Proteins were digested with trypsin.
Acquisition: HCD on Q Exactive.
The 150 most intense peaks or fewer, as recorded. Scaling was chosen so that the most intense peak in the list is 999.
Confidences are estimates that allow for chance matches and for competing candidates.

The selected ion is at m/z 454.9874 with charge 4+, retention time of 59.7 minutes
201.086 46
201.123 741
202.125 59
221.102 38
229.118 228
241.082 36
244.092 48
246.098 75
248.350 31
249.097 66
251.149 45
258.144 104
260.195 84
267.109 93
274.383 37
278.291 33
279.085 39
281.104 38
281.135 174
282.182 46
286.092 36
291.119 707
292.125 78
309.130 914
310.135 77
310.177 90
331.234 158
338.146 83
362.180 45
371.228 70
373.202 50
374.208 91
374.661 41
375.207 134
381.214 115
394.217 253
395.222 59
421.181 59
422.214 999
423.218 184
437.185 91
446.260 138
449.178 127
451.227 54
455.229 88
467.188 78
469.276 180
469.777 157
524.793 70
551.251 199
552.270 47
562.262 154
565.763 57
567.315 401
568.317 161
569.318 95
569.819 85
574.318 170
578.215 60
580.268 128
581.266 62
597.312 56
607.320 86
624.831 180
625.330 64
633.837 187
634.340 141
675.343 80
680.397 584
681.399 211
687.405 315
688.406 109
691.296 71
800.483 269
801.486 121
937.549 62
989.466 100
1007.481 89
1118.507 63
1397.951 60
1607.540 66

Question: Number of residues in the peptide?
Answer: 16 residues in total.

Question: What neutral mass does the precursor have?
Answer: 1815.920 Da, found by subtracting 1.00728 from the m/z and multiplying the difference by 4.

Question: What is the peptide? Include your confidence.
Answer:
  HGNLEEAEHLLQDAIK [very high]

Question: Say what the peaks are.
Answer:
260.195 → y2+
331.234 → y3+
446.260 → y4+
574.318 → y5+
687.405 → y6+
800.483 → y7+
937.549 → y8+
469.276 → y8++
633.837 → y11++
309.130 → b3+
422.214 → b4+
551.251 → b5+
565.763 → b10++
524.793 → y9-H2O++
624.831 → y11-H2O++
291.119 → b3-H2O+
281.135 → a3+
394.217 → a4+
201.086 → int EA
244.092 → int QD
249.097 → int EH-H2O
251.149 → int HL
267.109 → int EH
338.146 → int AEH
451.227 → int AEHL
467.188 → int EAEH
292.125 → b3-H2O+ M+1
310.135 → b3+ M+1
395.222 → a4+ M+1
423.218 → b4+ M+1
469.777 → y8++ M+1
625.330 → y11-H2O++ M+1
634.340 → y11++ M+1
688.406 → y6+ M+1
801.486 → y7+ M+1

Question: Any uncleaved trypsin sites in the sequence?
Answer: No missed sites.

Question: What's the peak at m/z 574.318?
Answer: Peak m/z 574.318 -> y5+: the last 5 residues (QDAIK), charge 1+.